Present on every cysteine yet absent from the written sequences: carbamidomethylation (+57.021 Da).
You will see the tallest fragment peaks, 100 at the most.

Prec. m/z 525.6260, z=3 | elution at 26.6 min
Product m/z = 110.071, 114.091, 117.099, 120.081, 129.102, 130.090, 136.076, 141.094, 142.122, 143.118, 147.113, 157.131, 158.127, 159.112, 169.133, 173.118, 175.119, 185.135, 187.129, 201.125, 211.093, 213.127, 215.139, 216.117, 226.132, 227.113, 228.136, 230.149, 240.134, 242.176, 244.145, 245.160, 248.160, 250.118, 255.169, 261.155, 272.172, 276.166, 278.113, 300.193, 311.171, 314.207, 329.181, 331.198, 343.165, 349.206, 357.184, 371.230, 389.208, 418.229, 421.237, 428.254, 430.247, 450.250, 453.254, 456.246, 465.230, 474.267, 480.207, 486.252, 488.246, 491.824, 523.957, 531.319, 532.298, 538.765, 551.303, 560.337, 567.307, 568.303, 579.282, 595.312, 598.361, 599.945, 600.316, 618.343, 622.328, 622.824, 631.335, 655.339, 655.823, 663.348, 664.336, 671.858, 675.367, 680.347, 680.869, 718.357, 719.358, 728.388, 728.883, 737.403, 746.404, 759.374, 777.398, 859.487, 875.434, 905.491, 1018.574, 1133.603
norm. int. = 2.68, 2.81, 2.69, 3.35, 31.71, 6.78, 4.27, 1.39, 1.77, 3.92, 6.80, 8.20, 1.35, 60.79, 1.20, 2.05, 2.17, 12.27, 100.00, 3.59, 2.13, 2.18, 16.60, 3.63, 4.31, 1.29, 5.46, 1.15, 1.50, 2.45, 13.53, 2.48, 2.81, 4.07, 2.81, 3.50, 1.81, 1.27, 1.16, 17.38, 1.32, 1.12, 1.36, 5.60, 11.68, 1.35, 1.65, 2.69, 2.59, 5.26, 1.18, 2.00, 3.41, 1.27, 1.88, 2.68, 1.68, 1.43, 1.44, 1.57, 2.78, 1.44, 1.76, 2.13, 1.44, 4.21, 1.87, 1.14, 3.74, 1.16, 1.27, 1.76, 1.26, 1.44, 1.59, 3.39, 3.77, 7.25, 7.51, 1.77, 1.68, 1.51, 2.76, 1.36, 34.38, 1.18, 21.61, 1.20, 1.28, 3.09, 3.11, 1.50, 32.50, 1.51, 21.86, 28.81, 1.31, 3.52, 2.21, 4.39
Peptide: TIVQDLKPETTTTK - 99%
Precursor mass error: -0.1 ppm; Share of listed intensity explained: 24%; Measured neutral mass: 1573.856 Da; Residues the ladder does not order: none
Annotation:
129.102: y1-H2O
777.398: y7
680.869: y12 2+
215.139: b2
631.335: y11 2+
622.824: y11-NH3 2+
147.113: y1
331.198: y3-H2O
1133.603: y10
622.328: y11-H2O 2+
567.307: y10 2+
905.491: y8
248.160: y2
1018.574: y9
453.254: y8 2+
551.303: y5
737.403: y13 2+
671.858: y12-H2O 2+
349.206: y3
450.250: y4
680.347: y6
230.149: y2-H2O
314.207: b3

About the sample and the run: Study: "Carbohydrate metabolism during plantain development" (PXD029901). The analysed material came from Musa AAB Group. Recorded for this sample: material: fruit pulp; extract: phenol extraction, ammonium acetate precipitation, tryptic digest. Digestion: trypsin. Instrument for these spectra: Q Exactive.